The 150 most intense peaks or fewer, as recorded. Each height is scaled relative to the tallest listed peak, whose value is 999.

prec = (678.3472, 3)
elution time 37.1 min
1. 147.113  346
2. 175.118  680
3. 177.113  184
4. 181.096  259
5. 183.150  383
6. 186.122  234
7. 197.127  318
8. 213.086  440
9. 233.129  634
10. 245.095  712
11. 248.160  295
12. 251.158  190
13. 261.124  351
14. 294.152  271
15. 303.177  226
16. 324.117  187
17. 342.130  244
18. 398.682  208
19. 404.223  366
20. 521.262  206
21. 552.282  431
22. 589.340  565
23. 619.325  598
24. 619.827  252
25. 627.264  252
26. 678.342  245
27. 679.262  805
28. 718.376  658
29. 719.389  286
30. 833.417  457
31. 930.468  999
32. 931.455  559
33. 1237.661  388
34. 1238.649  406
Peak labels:
930.468  y9
245.095  PM(ox) internal
175.118  y1
718.376  y7
233.129  YP-28 internal
619.325  y12(2+)
589.340  y6
833.417  y8
213.086  PD internal
552.282  b4
1237.661  y12
404.223  y4
261.124  YP internal
619.827  y12(2+) iso1
678.342  p(3+)
342.130  PDE internal
186.122  GK internal
303.177  y3
398.682  b6(2+)
324.117  PDE-18 internal
Assignment: KYPYPM(ox)PPLPDEGKTAGR (probable)
Formula: C92H141N23O27S | Precursor error: +5.4 ppm | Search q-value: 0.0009 | Protein: Disintegrin and metalloproteinase domain-containing protein 22 (Adam22, Q9R1V6) | Position in protein: 877-894 | Residues the ladder does not order: K1-Y4, P5-M6, P7-L9, G13-K14, A16-G17

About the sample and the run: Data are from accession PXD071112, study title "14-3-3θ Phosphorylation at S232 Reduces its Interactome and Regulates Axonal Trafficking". Sample species: Mus musculus. Sample details: material: cerebral cortex; genotype: 14-3-3θ S232D knock-in; sex: female; time: 3 months of age; extract: anti-14-3-3θ immunoprecipitation. Enzyme: trypsin. The instrument was LTQ Orbitrap Velos, and the fragmentation method was HCD.